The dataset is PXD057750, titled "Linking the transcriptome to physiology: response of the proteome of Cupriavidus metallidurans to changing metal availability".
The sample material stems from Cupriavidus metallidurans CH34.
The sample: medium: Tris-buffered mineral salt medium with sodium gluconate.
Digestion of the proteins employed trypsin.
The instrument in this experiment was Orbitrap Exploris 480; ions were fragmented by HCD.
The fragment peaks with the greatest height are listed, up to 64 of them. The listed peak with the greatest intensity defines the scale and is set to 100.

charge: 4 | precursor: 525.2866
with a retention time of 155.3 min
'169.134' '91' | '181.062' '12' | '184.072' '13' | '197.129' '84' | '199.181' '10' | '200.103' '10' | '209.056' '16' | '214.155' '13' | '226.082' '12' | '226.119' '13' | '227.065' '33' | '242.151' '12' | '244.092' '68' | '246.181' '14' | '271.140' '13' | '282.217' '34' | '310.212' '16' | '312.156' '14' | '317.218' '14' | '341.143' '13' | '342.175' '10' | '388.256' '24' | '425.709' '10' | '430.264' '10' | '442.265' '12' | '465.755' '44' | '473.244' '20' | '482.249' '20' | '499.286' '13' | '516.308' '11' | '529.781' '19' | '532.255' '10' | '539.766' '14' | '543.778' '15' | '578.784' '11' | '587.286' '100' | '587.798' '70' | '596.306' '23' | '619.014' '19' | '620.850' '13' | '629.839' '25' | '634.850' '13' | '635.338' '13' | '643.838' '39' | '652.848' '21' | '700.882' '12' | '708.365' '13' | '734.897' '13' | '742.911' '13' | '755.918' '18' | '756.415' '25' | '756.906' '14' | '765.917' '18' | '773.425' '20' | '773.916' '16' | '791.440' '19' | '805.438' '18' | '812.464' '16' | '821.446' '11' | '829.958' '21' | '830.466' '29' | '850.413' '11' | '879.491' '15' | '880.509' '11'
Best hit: no peptide assigned
Neutral mass: 2097.117 Da